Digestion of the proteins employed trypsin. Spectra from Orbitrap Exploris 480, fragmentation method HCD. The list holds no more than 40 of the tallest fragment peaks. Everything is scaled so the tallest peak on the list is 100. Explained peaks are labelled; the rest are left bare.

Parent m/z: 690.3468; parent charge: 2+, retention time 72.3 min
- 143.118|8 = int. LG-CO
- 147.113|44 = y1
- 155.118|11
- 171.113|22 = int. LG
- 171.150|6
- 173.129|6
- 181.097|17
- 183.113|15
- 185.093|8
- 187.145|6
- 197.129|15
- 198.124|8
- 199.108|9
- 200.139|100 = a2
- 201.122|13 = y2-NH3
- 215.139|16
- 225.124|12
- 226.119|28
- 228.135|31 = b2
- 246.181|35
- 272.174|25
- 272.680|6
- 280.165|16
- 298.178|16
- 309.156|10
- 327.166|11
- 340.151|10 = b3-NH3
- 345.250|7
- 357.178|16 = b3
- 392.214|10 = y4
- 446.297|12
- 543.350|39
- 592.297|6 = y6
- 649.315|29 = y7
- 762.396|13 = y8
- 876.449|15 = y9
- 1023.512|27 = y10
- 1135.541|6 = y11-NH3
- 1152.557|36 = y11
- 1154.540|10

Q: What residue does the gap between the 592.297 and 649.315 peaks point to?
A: The residue matching the gap of 57.018 is glycine (G), residue mass 57.021.

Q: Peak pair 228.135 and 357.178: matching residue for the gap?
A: The observed gap, 129.043, agrees with the residue mass of glutamate (E), 129.043.

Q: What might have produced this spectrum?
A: NIEFNLGAESSAK
Confidence in the match: very high, 99%
Lower-ranked matches: none in contention